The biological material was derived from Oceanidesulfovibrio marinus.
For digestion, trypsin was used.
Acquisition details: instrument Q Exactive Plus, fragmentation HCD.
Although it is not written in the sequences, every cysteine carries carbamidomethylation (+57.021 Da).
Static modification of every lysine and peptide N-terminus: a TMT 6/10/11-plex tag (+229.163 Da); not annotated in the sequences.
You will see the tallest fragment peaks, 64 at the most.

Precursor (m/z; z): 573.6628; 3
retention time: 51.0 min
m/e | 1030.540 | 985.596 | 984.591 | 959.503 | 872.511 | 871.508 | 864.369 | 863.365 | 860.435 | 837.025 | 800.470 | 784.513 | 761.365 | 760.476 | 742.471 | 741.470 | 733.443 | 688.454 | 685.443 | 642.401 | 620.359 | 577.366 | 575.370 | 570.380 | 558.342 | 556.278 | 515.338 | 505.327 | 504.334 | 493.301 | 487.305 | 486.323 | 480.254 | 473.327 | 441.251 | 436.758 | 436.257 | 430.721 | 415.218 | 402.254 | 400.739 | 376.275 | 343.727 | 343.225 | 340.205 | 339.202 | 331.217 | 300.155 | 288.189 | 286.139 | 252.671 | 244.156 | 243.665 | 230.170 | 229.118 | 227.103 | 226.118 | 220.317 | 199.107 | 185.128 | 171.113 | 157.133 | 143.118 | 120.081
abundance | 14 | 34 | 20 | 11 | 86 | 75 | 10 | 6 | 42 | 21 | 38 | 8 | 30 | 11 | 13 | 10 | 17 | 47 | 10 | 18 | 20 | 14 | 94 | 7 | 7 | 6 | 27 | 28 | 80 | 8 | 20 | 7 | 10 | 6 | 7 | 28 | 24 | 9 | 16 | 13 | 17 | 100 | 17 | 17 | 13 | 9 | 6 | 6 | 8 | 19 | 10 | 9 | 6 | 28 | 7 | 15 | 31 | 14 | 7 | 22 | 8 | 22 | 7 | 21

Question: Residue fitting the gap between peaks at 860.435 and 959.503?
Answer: The peaks are 99.068 apart, matching valine (V) with residue mass 99.068.

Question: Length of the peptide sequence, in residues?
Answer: A total of 11 residues.

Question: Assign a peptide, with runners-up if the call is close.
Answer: {"TWDEVVALAEK": "very strong"}

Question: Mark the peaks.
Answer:
230.170	whole tag
244.156	y2-H2O²⁺
331.217	b1
376.275	y1
487.305	y2-H2O
558.342	y3-H2O
742.471	y5-H2O
760.476	y5
761.365	b4
860.435	b5
959.503	b6
1030.540	b7

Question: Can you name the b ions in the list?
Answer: b1, b4, b5, b6 and b7.